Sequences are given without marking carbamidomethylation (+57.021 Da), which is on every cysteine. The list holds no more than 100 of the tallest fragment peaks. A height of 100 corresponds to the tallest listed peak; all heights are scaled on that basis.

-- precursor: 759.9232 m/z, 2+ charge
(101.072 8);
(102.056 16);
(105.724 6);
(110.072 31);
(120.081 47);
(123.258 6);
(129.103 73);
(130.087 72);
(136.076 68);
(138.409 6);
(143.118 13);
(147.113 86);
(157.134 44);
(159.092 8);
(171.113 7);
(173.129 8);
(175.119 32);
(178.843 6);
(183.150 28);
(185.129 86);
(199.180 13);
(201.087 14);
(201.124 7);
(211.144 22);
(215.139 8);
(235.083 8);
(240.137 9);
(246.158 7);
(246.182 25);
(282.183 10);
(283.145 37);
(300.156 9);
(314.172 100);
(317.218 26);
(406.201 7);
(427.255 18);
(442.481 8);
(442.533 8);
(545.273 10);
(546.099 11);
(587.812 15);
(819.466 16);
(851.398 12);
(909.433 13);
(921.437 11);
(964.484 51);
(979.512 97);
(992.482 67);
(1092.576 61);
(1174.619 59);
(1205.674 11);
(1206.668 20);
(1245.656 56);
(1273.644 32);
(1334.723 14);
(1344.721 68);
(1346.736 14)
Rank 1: not identified
Precursor neutral mass: 1517.832 Da

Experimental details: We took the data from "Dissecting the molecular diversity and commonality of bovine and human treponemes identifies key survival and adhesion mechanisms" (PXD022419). Sample conditions: material: cell pellet. Protease: trypsin. What were the spectra measured on? Q Exactive.